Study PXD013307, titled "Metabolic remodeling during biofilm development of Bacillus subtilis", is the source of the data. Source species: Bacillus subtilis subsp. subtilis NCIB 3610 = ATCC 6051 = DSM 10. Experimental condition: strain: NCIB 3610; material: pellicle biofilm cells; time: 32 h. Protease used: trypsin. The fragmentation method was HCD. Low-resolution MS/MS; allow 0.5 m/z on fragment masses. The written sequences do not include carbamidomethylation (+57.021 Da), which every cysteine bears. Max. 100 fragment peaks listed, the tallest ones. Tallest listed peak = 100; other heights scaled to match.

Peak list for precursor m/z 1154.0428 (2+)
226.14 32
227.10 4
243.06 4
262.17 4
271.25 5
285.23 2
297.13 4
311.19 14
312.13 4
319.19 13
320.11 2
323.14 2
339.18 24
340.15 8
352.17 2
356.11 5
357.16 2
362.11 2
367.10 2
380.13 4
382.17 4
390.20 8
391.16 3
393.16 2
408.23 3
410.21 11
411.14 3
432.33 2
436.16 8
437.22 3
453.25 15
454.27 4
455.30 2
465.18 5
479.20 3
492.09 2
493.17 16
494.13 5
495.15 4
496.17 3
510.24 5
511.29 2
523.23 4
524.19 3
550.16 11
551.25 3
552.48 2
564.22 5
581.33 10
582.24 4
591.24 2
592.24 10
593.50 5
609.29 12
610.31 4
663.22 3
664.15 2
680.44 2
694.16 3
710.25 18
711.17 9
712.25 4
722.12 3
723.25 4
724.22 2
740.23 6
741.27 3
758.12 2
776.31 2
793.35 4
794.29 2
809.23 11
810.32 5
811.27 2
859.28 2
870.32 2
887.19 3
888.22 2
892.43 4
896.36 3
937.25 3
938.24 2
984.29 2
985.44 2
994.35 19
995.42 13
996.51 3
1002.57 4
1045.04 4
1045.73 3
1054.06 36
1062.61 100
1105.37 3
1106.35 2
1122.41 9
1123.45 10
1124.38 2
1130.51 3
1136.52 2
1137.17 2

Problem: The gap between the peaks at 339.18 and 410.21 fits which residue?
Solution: Subtraction gives 71.03, which matches the residue mass of alanine (A) (71.04).

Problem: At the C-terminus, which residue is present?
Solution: That is arginine (R).

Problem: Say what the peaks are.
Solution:
262.17 → y2 +SR
319.19 → y3 +G
390.20 → y4 +A
550.16 → y5 +C
710.25 → y6 +C
809.23 → y7 +V
994.35 → y9 +GQ
1122.41 → y10 +Q
339.18 → b4
410.21 → b5 +A
523.23 → b6 +L
793.35 → b9 +NGV
311.19 → a4
382.17 → a5
609.29 → a7
391.16 → y4 isotope
411.14 → b5 isotope
551.25 → y5 isotope
711.17 → y6 isotope
794.29 → b9 isotope
810.32 → y7 isotope
995.42 → y9 isotope

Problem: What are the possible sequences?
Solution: AIPGALNGVMFNQGQVCCAGSR (almost certain)

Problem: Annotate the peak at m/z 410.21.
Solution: The peak at m/z 410.21 is assigned to b5, which represents the first 5 residues (AIPGA), charge 1+.

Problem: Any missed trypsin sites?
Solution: Zero missed sites.

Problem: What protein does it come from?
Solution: Putative aldehyde dehydrogenase DhaS (dhaS, O34660), residues 284 to 305.